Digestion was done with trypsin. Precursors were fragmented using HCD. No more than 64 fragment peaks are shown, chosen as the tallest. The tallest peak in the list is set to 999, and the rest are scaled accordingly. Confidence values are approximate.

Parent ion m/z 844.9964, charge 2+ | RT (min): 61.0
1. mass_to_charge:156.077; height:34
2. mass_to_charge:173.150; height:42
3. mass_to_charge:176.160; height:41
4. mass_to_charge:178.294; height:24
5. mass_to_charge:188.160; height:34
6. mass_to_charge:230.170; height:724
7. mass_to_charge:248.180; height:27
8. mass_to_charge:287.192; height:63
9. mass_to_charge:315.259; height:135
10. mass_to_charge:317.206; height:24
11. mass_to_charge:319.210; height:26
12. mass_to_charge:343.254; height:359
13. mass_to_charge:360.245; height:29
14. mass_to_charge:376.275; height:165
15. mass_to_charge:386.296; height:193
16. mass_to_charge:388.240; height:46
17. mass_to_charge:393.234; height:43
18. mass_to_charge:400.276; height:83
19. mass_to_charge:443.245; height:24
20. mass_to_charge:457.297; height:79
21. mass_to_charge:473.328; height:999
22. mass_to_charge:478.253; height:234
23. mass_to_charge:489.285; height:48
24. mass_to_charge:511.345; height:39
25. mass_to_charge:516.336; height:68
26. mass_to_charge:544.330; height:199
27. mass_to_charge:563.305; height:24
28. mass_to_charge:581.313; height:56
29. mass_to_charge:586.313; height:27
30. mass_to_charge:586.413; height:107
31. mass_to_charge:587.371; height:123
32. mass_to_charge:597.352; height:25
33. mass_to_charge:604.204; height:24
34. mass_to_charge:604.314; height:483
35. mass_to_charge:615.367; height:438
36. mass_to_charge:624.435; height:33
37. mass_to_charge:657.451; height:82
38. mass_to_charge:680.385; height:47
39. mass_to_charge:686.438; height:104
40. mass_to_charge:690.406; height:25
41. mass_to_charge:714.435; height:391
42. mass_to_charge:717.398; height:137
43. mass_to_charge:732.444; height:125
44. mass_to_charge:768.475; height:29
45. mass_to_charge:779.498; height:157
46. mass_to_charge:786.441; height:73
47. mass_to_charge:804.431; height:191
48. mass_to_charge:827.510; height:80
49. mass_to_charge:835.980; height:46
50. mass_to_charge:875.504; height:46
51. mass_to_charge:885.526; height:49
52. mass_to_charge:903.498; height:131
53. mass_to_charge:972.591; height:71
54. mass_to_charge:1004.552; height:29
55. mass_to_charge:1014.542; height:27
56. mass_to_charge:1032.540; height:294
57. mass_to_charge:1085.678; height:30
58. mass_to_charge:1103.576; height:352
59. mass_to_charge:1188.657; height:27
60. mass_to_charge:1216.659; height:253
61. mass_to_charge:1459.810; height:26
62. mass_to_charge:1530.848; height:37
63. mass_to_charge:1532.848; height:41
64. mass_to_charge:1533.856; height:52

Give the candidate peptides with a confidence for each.
(tmt)-GTTDLSVEALPK(tmt)
Chance of being right: 99%

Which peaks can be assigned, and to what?
376.275 (y1), 473.328 (y2), 586.413 (y3), 657.451 (y4), 972.591 (y7), 1085.678 (y8), 287.192 (b1), 388.240 (b2), 489.285 (b3), 604.314 (b4), 717.398 (b5), 804.431 (b6), 903.498 (b7), 1032.540 (b8), 1103.576 (b9), 1216.659 (b10), 768.475 (y5-H2O), 360.245 (a2), 875.504 (a7), 1004.552 (a8), 230.170 (intact tag)